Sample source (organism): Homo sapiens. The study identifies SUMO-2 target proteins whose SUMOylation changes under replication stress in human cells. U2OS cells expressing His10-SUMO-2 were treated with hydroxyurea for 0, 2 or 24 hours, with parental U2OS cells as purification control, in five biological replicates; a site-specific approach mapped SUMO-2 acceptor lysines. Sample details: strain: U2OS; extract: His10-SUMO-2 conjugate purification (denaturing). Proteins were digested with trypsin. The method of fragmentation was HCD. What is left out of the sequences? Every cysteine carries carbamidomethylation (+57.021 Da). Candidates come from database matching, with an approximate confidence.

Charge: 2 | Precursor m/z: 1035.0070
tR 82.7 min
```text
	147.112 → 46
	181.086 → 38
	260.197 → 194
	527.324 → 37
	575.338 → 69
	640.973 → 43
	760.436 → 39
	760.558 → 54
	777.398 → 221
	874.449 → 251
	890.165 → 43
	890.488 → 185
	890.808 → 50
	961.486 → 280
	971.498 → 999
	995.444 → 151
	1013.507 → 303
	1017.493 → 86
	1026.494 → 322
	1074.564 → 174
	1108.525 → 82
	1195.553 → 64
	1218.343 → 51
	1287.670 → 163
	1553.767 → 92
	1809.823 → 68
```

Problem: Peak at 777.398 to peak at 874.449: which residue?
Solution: Peak-to-peak difference 97.051; matches proline (P), residue mass 97.053.

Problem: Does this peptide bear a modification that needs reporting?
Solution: Yes. What should be reported: carbamylation on the N-terminus.

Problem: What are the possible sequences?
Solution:
- [Carbamyl]-TEEIHENVISPSDLSDIK (0.99)

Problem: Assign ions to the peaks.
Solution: 147.112: y1 | 260.197: y2 | 575.338: y5 | 777.398: y7 | 874.449: y8 | 961.486: y9 | 995.444: b8 | 1026.494: prec-NH3²⁺ | 1074.564: y10 | 1108.525: b9 | 1195.553: b10 | 1287.670: y12 | 1553.767: y14 | 1809.823: b16

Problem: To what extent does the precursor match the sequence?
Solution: The deviation from the calculated m/z of 1035.0053 is +1.6 ppm.